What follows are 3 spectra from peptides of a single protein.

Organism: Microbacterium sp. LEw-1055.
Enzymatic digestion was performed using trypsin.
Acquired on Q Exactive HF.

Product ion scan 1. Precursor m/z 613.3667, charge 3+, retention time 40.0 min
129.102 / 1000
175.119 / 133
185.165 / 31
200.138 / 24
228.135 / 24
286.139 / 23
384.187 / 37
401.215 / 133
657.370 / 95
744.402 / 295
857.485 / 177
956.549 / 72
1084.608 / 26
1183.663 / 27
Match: IKKGDLVQVISGAKPER
How sure: 0.98
Fragment ions: 175.119 [y1], 401.215 [y3], 657.370 [y6], 744.402 [y7], 857.485 [y8], 956.549 [y9], 1084.608 [y10], 1183.663 [y11], 384.187 [y3-NH3], 200.138 [AK internal], 228.135 [VQ internal], 286.139 [GDL internal]

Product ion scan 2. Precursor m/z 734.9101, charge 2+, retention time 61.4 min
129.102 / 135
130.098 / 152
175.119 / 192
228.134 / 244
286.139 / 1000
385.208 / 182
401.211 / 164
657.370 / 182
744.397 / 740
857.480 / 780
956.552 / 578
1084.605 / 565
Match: GDLVQVISGAKPER
How sure: 0.99
Fragment ions: 175.119 [y1], 401.211 [y3], 657.370 [y6], 744.397 [y7], 857.480 [y8], 956.552 [y9], 1084.605 [y10], 286.139 [b3], 385.208 [b4], 228.134 [VQ internal]

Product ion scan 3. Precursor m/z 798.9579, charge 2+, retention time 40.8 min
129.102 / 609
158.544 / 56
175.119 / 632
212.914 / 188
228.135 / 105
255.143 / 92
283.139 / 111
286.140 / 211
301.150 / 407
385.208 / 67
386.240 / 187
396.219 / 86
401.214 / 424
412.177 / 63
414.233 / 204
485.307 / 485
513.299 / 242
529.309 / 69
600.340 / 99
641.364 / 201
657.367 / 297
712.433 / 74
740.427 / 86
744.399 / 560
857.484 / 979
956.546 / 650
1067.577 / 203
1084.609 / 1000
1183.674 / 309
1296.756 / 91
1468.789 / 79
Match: KGDLVQVISGAKPER
How sure: 0.99
Fragment ions: 175.119 [y1], 401.214 [y3], 529.309 [y4], 600.340 [y5], 657.367 [y6], 744.399 [y7], 857.484 [y8], 956.546 [y9], 1084.609 [y10], 1183.674 [y11], 1296.756 [y12], 1468.789 [y14], 301.150 [b3], 414.233 [b4], 513.299 [b5], 641.364 [b6], 740.427 [b7], 1067.577 [y10-NH3], 283.139 [b3-H2O], 396.219 [b4-H2O], 386.240 [a4], 485.307 [a5], 712.433 [a7], 228.135 [VQ internal], 286.140 [GDL internal], 385.208 [GDLV internal]

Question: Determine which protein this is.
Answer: Large ribosomal subunit protein uL24 (rplX, A0A2K2XRT7, Microbacterium testaceum).

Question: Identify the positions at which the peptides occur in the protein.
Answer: IKKGDLVQVISGAKPER (4-20), KGDLVQVISGAKPER (6-20), GDLVQVISGAKPER (7-20).

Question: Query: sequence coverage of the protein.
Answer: 14% of the protein: 17 of 119 residues.